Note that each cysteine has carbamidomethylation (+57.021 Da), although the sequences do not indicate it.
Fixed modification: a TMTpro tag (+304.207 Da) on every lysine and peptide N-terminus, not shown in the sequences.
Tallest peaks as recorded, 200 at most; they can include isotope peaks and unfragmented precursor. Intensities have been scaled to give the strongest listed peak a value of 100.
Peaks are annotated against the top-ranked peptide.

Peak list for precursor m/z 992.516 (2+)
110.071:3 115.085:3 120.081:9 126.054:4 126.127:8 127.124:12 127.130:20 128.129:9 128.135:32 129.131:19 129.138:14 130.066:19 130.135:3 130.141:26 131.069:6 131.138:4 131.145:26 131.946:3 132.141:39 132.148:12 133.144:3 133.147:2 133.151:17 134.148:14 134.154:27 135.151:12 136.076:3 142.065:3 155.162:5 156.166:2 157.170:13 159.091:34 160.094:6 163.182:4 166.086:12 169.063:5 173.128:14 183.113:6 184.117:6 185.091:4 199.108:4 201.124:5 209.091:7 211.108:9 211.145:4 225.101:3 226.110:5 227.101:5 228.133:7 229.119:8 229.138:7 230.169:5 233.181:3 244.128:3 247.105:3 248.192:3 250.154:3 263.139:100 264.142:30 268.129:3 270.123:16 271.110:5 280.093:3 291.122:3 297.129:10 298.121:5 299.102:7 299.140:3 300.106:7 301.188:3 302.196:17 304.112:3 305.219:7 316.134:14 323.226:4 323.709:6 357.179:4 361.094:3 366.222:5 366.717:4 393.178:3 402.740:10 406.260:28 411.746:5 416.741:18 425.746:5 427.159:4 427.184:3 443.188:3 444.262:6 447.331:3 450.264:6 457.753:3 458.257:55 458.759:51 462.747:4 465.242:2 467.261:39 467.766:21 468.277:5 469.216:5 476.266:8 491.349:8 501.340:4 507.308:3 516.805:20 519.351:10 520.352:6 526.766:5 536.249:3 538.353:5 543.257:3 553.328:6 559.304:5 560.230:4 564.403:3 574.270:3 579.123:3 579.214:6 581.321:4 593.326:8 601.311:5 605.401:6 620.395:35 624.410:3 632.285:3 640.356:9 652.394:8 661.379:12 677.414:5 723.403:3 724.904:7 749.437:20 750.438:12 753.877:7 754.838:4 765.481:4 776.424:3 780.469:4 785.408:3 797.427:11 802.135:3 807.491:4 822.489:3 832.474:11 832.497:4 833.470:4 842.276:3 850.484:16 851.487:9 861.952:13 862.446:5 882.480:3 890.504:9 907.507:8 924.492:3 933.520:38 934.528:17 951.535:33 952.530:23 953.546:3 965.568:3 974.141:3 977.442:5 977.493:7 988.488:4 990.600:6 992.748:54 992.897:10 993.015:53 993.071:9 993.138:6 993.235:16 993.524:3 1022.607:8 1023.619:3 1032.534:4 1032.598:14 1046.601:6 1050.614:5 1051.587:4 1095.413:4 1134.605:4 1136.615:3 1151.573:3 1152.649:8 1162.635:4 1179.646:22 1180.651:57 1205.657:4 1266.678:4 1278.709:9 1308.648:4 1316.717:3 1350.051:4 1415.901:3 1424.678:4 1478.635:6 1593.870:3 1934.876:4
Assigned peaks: 166.086 y_1 | 263.139 y_2 | 406.260 b_1 | 519.351 b_2 | 620.395 b_3 | 749.437 b_4 | 850.484 b_5 | 951.535 b_6 | 1050.614 b_7 | 1179.646 b_8 | 1278.709 b_9 | 501.340 b_2-H2O | 832.474 b_5-H2O | 933.520 b_6-H2O | 1032.598 b_7-H2O | 491.349 a_2 | 822.489 a_5 | 1022.607 a_7 | 357.179 int. EVQ | 543.257 int. EVQW | 120.081 F immonium | 159.091 W immonium | 126.127 tag reporter | 127.124 tag reporter | 127.130 tag reporter | 128.129 tag reporter | 128.135 tag reporter | 129.131 tag reporter | 129.138 tag reporter | 130.135 tag reporter | 130.141 tag reporter | 131.138 tag reporter | 131.145 tag reporter | 132.141 tag reporter | 132.148 tag reporter | 133.144 tag reporter | 133.147 tag reporter | 133.151 tag reporter | 134.148 tag reporter | 134.154 tag reporter | 135.151 tag reporter | 160.094 W immonium iso1 | 264.142 y_2 iso1 | 520.352 b_2 iso1 | 750.438 b_4 iso1 | 833.470 b_5-H2O iso1 | 851.487 b_5 iso1 | 934.528 b_6-H2O iso1 | 952.530 b_6 iso1 | 1023.619 a_7 iso1
Best candidate: TITETTVEVQWEPF
Estimated confidence: 0.99
Formula: C85[13C]7H139N17[15N]2O29 | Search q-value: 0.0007 | From protein: Tenascin-R (TNR, Q92752) | Species: Homo sapiens | Precursor neutral mass: 1983.017 Da

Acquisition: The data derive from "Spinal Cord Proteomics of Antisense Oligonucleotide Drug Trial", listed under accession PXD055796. Sampled organism(s): Homo sapiens. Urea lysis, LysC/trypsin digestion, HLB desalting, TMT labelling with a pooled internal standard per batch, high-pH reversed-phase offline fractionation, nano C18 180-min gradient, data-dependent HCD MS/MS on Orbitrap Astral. The sample: run type: fraction series; material: spinal cord tissue; extract: high-pH reversed-phase peptide fraction; fraction: 62. Digestion was done with trypsin. Run on Orbitrap Astral, fragmented with HCD.